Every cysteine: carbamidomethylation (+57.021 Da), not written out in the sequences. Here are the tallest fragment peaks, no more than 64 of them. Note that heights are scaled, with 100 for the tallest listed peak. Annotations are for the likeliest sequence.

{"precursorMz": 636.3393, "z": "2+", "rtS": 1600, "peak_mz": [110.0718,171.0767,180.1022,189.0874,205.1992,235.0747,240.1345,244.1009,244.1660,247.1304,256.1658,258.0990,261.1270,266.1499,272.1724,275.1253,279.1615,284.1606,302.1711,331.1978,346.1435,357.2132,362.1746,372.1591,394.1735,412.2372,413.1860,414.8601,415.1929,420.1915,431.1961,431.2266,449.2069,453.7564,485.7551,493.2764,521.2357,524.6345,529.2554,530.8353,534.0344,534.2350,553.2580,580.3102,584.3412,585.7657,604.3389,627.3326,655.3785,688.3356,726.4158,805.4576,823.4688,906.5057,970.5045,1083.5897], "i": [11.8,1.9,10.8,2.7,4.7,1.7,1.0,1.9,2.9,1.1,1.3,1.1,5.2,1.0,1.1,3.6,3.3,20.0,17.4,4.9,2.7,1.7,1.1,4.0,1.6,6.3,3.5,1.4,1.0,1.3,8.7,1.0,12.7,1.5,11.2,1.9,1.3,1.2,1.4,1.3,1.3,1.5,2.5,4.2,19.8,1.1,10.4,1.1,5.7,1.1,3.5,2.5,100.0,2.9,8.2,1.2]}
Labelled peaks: 244.1660: y2 +PK | 331.1978: y3 +S | 584.3412: y6 +PGV | 655.3785: y7 +A | 726.4158: y8 +A | 823.4688: y9 +P | 412.2372: y9(2+) | 970.5045: y10 +M[Oxidation] | 485.7551: y10(2+) | 1083.5897: y11 +L | 189.0874: b2 +ST | 302.1711: b3 +L | 449.2069: b4 +M[Oxidation] | 688.3356: b7 +PAA | 805.4576: y9-18 | 906.5057: y10-64 | 453.7564: y10-64(2+) | 171.0767: b2-18 | 284.1606: b3-18 | 431.1961: b4-18 | 604.3389: parent-64(2+) | 627.3326: parent-18(2+) | 240.1345: int PAA | 261.1270: int LM[Oxidation] | 362.1746: int TLM[Oxidation] | 493.2764: int PAAPGV
Rank 1: STLM[Oxidation]PAAPGVSPK
Reliability: confident
Close rivals: n/a
Modifications: oxidation on M4 | Elemental formula: C55H94N14O18S | Calculated mass: 1270.6591 Da | From protein: Nuclear factor of activated T-cells, cytoplasmic 1 (NFATC1, O95644) | Protein positions: 755-767 | Species: Homo sapiens

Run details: Sample source (organism): Homo sapiens. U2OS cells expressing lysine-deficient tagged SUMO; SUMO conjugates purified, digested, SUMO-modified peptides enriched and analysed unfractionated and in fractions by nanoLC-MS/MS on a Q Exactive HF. Conditions of this sample: strain: U2OS; material: cells; method: Q Exactive HF; fraction: F4. Cleaved with trypsin. Fragmentation was carried out by HCD.